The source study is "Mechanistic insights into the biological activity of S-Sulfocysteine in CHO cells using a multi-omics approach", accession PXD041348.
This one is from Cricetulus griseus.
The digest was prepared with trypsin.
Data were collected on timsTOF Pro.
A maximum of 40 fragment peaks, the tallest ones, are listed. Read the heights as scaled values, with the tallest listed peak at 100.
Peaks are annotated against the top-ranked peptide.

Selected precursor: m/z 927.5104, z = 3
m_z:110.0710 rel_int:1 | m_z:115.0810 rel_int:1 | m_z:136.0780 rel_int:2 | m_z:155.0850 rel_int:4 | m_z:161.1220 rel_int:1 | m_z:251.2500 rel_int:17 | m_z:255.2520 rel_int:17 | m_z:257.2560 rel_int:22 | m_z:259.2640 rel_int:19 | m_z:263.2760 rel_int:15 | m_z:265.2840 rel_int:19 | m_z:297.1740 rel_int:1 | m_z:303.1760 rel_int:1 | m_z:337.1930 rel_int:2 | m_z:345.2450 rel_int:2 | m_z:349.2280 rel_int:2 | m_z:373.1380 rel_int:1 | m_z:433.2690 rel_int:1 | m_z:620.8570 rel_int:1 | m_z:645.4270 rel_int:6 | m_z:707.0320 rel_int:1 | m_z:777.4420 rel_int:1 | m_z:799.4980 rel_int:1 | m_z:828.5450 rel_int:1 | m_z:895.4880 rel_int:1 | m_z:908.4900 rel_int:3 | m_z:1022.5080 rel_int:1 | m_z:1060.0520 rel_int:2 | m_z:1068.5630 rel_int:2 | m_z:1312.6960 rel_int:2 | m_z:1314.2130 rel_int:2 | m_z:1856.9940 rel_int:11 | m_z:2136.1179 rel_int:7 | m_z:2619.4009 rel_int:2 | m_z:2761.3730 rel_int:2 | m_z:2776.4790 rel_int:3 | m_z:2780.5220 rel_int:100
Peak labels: y16 2136.12; y16^2+ 1068.56; b3 645.43; b5 799.50; y16-NH3^2+ 1060.05; parent 2780.52
Peptide candidates:
1) (tmtpro)-QVIPGLEQSLLDMC(cam)VGEK(tmtpro)R (prob. 60%)
Precursor neutral mass: 2779.509 Da